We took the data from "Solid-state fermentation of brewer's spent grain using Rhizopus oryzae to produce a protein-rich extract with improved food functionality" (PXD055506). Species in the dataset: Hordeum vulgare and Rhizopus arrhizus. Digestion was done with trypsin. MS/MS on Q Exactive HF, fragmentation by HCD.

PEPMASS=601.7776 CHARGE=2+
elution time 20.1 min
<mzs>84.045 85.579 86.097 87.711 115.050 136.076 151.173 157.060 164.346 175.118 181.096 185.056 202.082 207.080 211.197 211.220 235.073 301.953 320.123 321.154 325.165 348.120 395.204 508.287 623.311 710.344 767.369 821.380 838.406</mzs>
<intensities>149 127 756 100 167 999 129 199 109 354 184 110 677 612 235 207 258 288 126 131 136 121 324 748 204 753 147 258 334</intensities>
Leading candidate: SNYQSN(+0.98)GIYR 0.99
Molecular formula: C51H75N15O19 | Error: +3.6 ppm | Matched intensity: 63% | Cleavages seen: 6 of 9 | Residues the ladder does not order: S1-N2, G7-Y9
Fragment matches:
| m/z | ion |
|---|---|
| 175.118 | y1 |
| 508.287 | y4 |
| 623.311 | y5 |
| 710.344 | y6 |
| 838.406 | y7 |
| 202.082 | b2 |
| 321.154 | y2-17 |
| 821.380 | y7-17 |
| 185.056 | b2-17 |
| 348.120 | b3-17 |
| 84.045 | imm(Q-17) |
| 86.097 | imm(L/I) |
| 136.076 | imm(Y) |